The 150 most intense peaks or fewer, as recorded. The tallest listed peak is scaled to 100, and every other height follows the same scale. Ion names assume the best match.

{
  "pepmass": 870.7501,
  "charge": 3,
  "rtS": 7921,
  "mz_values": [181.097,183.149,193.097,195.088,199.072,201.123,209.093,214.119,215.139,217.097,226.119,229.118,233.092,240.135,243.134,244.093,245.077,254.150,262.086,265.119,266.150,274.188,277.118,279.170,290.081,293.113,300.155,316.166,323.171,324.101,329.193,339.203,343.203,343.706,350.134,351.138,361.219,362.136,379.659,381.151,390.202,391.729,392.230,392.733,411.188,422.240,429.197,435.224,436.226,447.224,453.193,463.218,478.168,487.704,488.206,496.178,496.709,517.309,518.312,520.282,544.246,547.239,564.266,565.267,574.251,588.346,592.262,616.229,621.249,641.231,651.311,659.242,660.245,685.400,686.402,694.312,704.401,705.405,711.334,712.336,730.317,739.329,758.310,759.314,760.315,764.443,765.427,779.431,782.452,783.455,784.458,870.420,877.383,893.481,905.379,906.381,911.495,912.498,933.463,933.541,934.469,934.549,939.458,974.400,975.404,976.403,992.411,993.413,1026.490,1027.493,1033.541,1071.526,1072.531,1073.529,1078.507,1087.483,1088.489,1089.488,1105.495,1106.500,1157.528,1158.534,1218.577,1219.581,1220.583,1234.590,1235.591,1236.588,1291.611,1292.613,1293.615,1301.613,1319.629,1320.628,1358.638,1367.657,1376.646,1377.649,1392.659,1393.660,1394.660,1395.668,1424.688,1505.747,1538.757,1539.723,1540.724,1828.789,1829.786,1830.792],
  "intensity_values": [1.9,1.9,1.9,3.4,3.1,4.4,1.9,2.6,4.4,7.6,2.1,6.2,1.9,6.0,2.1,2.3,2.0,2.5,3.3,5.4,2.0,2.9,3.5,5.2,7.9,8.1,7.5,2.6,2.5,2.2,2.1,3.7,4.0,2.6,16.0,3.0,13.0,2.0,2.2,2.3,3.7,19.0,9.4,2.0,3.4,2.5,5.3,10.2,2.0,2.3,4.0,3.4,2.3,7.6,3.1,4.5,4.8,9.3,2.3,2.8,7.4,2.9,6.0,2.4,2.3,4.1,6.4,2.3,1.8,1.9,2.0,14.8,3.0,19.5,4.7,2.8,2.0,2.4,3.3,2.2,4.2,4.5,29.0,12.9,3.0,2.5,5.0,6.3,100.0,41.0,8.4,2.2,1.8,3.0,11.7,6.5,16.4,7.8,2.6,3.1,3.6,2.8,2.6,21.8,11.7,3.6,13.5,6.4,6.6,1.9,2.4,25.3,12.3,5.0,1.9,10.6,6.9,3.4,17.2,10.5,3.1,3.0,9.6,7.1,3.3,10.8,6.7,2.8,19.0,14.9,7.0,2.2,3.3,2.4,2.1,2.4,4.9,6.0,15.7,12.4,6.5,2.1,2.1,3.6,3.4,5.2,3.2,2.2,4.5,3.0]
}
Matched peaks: [(274.188, "y2 +VR"), (361.219, "y3 +S"), (517.309, "y5 +GV"), (588.346, "y6 +A"), (685.400, "y7 +P"), (343.203, "y7²⁺"), (782.452, "y8 +P"), (391.729, "y8²⁺"), (911.495, "y9 +E"), (1071.526, "y10 +C[Carbamidomethyl]"), (1234.590, "y11 +Y"), (1291.611, "y12 +G"), (1392.659, "y13 +T"), (1505.747, "y14 +L"), (195.088, "b2 +HG"), (381.151, "b4 +GE"), (496.178, "b5 +D"), (659.242, "b6 +Y"), (758.310, "b7 +V"), (379.659, "b7²⁺"), (905.379, "b8 +F"), (453.193, "b8²⁺"), (992.411, "b9 +S"), (496.709, "b9²⁺"), (1105.495, "b10 +L"), (1218.577, "b11 +L"), (1319.629, "b12 +T"), (1376.646, "b13 +G"), (1539.723, "b14 +Y"), (1828.789, "b16 +C[Carbamidomethyl]E"), (764.443, "y8-H2O"), (765.427, "y8-NH3"), (893.481, "y9-H2O"), (478.168, "b5-H2O"), (641.231, "b6-H2O"), (974.400, "b9-H2O"), (487.704, "b9-H2O²⁺"), (1087.483, "b10-H2O"), (544.246, "b10-H2O²⁺"), (1301.613, "b12-H2O"), (651.311, "b12-H2O²⁺"), (1358.638, "b13-H2O"), (730.317, "a7"), (877.383, "a8"), (201.123, "internal SL"), (215.139, "internal LT"), (226.119, "internal PAG"), (244.093, "internal GGE"), (245.077, "internal ED"), (262.086, "internal C[Carbamidomethyl]E-CO"), (266.150, "internal PPA"), (290.081, "internal C[Carbamidomethyl]E"), (323.171, "internal PPAG"), (324.101, "internal YC[Carbamidomethyl]"), (422.240, "internal PPAGV"), (435.224, "internal LTGY"), (343.706, "y7²⁺ 13C"), (392.230, "y8²⁺ 13C"), (392.733, "y8²⁺ 13C2"), (436.226, "internal LTGY 13C"), (488.206, "b9-H2O²⁺ 13C"), (518.312, "y5 13C"), (660.245, "b6 13C"), (686.402, "y7 13C"), (759.314, "b7 13C"), (760.315, "b7 13C2"), (783.455, "y8 13C"), (784.458, "y8 13C2"), (906.381, "b8 13C"), (912.498, "y9 13C"), (975.404, "b9-H2O 13C"), (976.403, "b9-H2O 13C2"), (993.413, "b9 13C"), (1072.531, "y10 13C"), (1073.529, "y10 13C2"), (1088.489, "b10-H2O 13C"), (1089.488, "b10-H2O 13C2"), (1106.500, "b10 13C"), (1219.581, "b11 13C"), (1220.583, "b11 13C2"), (1235.591, "y11 13C"), (1236.588, "y11 13C2"), (1292.613, "y12 13C"), (1293.615, "y12 13C2"), (1320.628, "b12 13C"), (1377.649, "b13 13C"), (1393.660, "y13 13C"), (1394.660, "y13 13C2"), (1395.668, "y13 13C3"), (1540.724, "b14 13C"), (1829.786, "b16 13C"), (1830.792, "b16 13C2")]
What it could be: {"HGGEDYVFSLLTGYC[Carbamidomethyl]EPPAGVSVR": 0.99}
PTMs: carbamidomethylation on C15
Monoisotopic mass: 2609.2220 Da
Precursor error: +2.5 ppm
Explained intensity: 78%
Bond coverage: 19 of 23
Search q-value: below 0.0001
Measured neutral mass: 2609.228 Da
Stretches of unproven order: H1-G2, G3-E4, G20-V21, V23-R24

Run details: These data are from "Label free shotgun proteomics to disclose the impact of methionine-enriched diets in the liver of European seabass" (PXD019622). Derived from Dicentrarchus labrax. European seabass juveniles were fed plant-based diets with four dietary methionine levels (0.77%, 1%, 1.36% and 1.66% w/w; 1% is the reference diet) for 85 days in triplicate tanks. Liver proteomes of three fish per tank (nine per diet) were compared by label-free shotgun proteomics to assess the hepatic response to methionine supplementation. Experimental condition: material: liver; time: 85 days of feeding. The protein sample was treated with trypsin for digestion. The mass spectrometer used for acquisition was Q Exactive.